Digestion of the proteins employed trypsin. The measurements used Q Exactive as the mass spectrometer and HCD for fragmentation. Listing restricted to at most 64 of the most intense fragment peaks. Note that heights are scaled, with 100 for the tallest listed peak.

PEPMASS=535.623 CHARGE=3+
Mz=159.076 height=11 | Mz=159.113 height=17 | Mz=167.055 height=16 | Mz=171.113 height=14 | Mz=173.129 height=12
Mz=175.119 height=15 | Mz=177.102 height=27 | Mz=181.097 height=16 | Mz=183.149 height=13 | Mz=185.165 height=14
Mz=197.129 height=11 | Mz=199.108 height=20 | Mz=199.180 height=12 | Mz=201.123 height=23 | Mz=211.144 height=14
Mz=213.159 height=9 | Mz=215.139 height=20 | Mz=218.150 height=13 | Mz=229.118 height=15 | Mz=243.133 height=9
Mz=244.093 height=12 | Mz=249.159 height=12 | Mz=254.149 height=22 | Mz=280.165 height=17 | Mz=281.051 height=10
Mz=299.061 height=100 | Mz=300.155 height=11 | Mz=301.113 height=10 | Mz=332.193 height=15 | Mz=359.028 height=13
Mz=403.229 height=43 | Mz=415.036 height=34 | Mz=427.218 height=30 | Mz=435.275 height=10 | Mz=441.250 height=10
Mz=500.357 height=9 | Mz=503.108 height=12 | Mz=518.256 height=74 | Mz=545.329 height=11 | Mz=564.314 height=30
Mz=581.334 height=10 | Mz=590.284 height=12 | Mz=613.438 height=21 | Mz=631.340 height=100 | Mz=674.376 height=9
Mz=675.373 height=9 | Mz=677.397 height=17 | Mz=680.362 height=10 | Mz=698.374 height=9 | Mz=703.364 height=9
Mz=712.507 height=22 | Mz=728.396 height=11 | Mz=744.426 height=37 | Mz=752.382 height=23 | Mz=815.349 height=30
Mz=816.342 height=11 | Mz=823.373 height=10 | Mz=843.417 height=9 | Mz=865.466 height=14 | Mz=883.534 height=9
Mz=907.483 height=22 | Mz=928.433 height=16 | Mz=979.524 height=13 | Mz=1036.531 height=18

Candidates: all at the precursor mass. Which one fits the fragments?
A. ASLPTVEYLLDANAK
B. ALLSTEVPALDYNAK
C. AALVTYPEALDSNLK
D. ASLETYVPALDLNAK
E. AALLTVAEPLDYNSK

A.

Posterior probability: 99%
Ions assigned:
m/z 159.076: b2
m/z 201.123: y2-NH3
m/z 218.150: y2
m/z 254.149: b3-H2O
m/z 300.155: LDA internal
m/z 301.113: DAN internal
m/z 332.193: y3
m/z 403.229: y4
m/z 427.218: PTVE internal
m/z 518.256: y5
m/z 590.284: PTVEY internal
m/z 631.340: y6
m/z 680.362: b7-H2O
m/z 698.374: b7
m/z 703.364: PTVEYL internal
m/z 744.426: y7
m/z 843.417: b8-H2O
m/z 907.483: y8
m/z 1036.531: y9